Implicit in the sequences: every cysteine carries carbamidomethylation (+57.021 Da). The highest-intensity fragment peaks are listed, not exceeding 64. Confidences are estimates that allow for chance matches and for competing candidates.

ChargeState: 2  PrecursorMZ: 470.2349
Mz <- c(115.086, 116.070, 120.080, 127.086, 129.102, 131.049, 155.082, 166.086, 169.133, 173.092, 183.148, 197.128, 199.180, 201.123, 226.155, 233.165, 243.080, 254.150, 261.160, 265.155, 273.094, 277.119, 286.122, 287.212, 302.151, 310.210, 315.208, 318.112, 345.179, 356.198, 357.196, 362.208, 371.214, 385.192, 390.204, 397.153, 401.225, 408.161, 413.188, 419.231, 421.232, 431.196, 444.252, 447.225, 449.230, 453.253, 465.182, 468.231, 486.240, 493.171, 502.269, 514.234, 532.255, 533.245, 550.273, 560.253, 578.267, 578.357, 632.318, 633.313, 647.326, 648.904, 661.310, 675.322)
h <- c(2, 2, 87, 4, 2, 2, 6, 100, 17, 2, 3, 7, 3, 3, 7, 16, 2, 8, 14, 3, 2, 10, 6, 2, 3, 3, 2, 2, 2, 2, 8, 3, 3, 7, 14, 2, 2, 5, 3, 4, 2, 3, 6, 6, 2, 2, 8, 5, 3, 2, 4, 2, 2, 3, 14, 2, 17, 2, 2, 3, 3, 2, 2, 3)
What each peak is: y(1) +F (166.086), y(2) +V (265.155), y(3) +P (362.208), y(4) +G (419.231), y(5) +M (550.273), b(2) +IF (261.160), b(3) +E (390.204), b(5) +MG (578.267), b(6) +P (675.322), y(6)-18 (661.310), b(5)-18 (560.253), a(2) (233.165), a(6) (647.326), int. GP-28 (127.086), int. GP (155.082), int. PV-28 (169.133), int. PV (197.128), int. GPV (254.150), int. FE (277.119), int. MGP (286.122), int. EMG (318.112), int. MGPV (385.192), int. FEM (408.161), int. FEMG (465.182), imm(F) (120.080)
First choice: IFEMGPVF
Confidence in the match: secure
Runners-up: nothing close
Molecular formula: C46H66N8O11S
Calculated monoisotopic mass: 938.4572 Da
Explained intensity: 76%
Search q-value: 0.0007
Protein match: Cytochrome c oxidase subunit 2 (MT-CO2, P00403)
Organism: Homo sapiens
Specificity: one end was not made by the enzyme
Stretches of unproven order: I1-F2

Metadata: Material from Homo sapiens was analysed. Experimental condition: material: retinal pigment epithelium, organelle-enriched fraction; clinical group: no AMD (Minnesota Grading System stage 1). The peptides result from digestion with trypsin. The mass spectrometer used for acquisition was Orbitrap Fusion Lumos.